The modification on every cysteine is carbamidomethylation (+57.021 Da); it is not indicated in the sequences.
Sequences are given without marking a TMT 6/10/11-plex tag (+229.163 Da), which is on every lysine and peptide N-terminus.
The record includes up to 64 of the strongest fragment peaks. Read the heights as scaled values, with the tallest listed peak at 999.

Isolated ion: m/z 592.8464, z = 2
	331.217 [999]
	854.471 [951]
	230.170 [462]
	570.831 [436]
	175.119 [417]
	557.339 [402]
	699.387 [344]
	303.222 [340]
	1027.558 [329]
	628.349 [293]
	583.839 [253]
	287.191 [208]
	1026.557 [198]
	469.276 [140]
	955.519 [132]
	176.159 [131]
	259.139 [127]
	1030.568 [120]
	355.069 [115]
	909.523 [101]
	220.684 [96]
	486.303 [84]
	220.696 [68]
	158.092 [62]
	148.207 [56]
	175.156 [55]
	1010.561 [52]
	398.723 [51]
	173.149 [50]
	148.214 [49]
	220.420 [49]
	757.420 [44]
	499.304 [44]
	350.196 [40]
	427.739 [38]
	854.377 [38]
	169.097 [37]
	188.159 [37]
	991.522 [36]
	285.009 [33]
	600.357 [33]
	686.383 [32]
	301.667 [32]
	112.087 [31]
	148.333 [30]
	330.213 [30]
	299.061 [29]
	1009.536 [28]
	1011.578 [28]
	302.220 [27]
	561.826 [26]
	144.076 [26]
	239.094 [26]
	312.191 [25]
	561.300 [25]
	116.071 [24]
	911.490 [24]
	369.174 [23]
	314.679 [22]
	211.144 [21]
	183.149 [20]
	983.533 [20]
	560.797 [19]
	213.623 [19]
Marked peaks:
175.119,y1
486.303,y4
557.339,y5
686.383,y6
757.420,y7
854.471,y8
427.739,y8^2
331.217,b1
499.304,b3
628.349,b4
699.387,b5
909.523,b7
1010.561,b8
158.092,y1-NH3
259.139,y2-NH3
469.276,y4-NH3
303.222,a1
600.357,a4
583.839,parent-H2O^2
169.097,int(PA)
183.149,int(PL-CO)
211.144,int(PL)
312.191,int(PLT)
369.174,int(PAEA)
112.087,imm R-NH3
230.170,tag ion
Rank 1: TPAEAPLTR, confident, 99%
Bond coverage: 7 of 8
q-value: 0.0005
Stretches of unproven order: P6-L7

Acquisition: Species of origin: Oceanidesulfovibrio marinus. Conditions of this sample: run type: fraction series; strain: CS1; material: cells. The peptides result from digestion with trypsin. Spectra were recorded on Q Exactive Plus using HCD fragmentation.